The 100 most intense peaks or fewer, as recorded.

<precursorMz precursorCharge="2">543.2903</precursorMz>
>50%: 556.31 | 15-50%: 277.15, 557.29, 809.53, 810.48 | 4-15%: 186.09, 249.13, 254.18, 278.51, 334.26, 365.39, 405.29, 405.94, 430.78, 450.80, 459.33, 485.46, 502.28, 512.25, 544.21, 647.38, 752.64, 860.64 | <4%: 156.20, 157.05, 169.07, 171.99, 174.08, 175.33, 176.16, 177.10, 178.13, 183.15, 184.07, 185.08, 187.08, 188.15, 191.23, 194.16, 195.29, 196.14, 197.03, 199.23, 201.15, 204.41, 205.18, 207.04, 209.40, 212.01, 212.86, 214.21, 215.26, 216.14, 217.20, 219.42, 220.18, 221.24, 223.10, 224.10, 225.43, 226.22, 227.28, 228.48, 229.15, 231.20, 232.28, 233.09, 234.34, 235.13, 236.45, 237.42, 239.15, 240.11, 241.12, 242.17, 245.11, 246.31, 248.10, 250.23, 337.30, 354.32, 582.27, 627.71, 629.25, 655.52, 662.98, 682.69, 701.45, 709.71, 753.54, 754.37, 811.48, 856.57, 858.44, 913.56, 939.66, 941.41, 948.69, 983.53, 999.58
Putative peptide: FEGPVPGGGLR - 0.99
Monoisotopic mass: 1084.5665 Da; Precursor error: -0.5 ppm; Explained intensity: 61%; Bond coverage: 6 of 10; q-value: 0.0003; From protein: Pre-mRNA cleavage complex 2 protein Pcf11 (Pcf11, G3X9Z4); Order not shown by the fragments: F1-E2, G7-L10
Peak assignments: y1 = 175.33, a2 = 249.13, b2 = 277.15, b3 = 334.26, y9(2+) = 405.29, y5 = 459.33, a5 = 502.28, b5-18 = 512.25, y6 = 556.31, y6 isotope = 557.29, y7 = 655.52, y8 = 752.64, y8 isotope = 753.54, y9 = 809.53

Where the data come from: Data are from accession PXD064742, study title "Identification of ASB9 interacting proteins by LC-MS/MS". Origin (species): Mus musculus. Sample details: material: testis lysate; treatment: immunoprecipitation with anti-ASB9 antibody; extract: ASB9 immunoprecipitate, in-gel digest. Protease used: trypsin. Spectra from LTQ Orbitrap Velos. The fragment scans are low resolution (about ±0.5 m/z).